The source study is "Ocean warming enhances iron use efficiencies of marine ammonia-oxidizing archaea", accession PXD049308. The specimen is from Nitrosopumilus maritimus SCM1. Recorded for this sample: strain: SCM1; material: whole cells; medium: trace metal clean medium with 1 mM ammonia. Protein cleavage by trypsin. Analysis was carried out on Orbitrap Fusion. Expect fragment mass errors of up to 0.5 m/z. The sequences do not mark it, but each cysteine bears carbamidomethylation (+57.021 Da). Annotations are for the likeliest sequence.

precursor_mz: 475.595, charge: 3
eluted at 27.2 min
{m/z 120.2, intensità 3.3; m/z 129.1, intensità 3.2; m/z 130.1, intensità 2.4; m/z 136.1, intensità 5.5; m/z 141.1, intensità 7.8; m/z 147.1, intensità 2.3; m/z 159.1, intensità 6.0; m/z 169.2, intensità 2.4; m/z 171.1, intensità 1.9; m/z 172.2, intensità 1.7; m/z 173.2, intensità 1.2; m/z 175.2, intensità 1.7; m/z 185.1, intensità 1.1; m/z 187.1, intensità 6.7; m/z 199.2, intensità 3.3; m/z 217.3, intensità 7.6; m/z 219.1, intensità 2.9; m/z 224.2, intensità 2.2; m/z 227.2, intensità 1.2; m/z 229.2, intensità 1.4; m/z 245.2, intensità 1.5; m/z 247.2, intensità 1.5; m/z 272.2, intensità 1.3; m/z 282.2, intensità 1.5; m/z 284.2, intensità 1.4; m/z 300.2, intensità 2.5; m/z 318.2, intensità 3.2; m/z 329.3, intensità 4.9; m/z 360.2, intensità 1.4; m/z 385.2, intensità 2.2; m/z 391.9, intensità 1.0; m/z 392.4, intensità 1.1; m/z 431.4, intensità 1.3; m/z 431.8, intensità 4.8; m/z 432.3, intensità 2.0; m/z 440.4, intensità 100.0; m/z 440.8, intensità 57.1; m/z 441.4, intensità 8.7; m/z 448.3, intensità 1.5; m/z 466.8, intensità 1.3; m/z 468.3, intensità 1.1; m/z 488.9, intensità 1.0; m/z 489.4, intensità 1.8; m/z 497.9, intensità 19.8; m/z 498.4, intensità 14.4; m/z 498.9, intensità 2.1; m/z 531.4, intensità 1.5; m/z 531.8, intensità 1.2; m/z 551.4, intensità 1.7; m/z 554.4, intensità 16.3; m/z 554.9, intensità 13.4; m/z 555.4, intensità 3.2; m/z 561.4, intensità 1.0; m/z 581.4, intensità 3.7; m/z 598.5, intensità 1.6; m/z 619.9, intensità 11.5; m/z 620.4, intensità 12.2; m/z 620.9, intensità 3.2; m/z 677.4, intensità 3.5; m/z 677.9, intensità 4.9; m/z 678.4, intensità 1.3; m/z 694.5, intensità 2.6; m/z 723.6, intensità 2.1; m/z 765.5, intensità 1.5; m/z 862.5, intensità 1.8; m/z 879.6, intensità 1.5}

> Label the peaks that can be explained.
329.3 -> y3, 440.4 -> y8++, 497.9 -> y9++, 554.4 -> y10++, 619.9 -> y11++, 677.4 -> y12++, 187.1 -> b2, 318.2 -> b3, 581.4 -> y5-NH3, 694.5 -> y6-NH3, 169.2 -> b2-H2O, 159.1 -> a2

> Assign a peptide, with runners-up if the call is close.
ADMIDPALLRPGR
Reliability: near certain

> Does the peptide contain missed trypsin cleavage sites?
Count: 0.

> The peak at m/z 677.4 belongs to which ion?
Assignment for m/z 677.4: y12++, i.e. the last 12 residues (DMIDPALLRPGR), charge 2+.

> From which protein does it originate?
AAA family ATPase, CDC48 subfamily (Nmar_0101, A9A140), residues 597 to 609.

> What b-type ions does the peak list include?
b2 and b3.